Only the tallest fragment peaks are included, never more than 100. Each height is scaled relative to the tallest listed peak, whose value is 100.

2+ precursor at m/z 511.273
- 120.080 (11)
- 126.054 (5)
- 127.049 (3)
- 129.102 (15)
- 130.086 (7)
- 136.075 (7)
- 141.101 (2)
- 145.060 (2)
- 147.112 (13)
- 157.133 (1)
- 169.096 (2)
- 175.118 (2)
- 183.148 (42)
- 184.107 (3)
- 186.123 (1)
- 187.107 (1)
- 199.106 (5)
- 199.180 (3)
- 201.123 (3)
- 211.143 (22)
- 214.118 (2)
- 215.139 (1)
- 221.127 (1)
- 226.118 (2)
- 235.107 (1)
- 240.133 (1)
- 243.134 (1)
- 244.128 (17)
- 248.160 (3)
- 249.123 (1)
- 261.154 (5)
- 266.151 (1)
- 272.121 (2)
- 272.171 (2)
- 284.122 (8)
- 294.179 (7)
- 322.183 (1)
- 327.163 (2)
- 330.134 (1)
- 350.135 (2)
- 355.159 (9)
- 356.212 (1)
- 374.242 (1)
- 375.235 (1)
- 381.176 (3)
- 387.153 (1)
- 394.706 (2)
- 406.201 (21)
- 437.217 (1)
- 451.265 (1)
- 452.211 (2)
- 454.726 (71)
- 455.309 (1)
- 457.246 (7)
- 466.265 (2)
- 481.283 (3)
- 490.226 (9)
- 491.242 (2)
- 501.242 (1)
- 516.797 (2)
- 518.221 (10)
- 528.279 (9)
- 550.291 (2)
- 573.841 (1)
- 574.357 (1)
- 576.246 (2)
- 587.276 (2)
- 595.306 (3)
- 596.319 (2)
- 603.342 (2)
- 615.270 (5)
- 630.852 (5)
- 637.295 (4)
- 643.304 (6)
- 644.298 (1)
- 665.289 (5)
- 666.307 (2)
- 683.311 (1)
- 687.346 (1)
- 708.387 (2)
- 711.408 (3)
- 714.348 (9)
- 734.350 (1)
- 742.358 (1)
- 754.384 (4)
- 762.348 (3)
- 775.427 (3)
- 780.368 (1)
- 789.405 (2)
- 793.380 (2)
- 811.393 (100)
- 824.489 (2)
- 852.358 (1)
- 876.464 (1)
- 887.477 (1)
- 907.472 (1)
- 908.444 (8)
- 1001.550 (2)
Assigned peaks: y1 (147.112) | y2 (294.179) | y3 (457.246) | y4 (528.279) | y5 (643.304) | y6 (714.348) | y7 (811.393) | y7^2 (406.201) | y8 (908.444) | y8^2 (454.726) | b2 (211.143) | y1-H2O (129.102) | y1-NH3 (130.086) | y7-H2O (793.380) | a2 (183.148) | internal PA-CO (141.101) | internal PA (169.096) | internal AY (235.107) | internal PAD (284.122) | internal DAY (350.135) | internal PADA (355.159) | internal PPAD (381.176) | internal PPADA (452.211) | internal PADAY (518.221) | internal PPADAY (615.270) | internal PADAYF (665.289) | imm. F (120.080) | imm. Y (136.075)
Top hit: LPPADAYFK
ID confidence: 0.99
Modified residues: none | Calculated mass: 1020.5280 Da | Measured neutral mass: 1020.531 Da | Stretches of unproven order: none

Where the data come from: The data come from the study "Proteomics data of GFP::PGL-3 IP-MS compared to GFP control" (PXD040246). Species: Caenorhabditis elegans. Recorded for this sample: material: embryos; treatment: heat stress (26 °C); extract: GFP-Trap immunoprecipitation. The peptides come from proteins digested with trypsin. MS2 spectra: HCD, acquired on Orbitrap Exploris 480.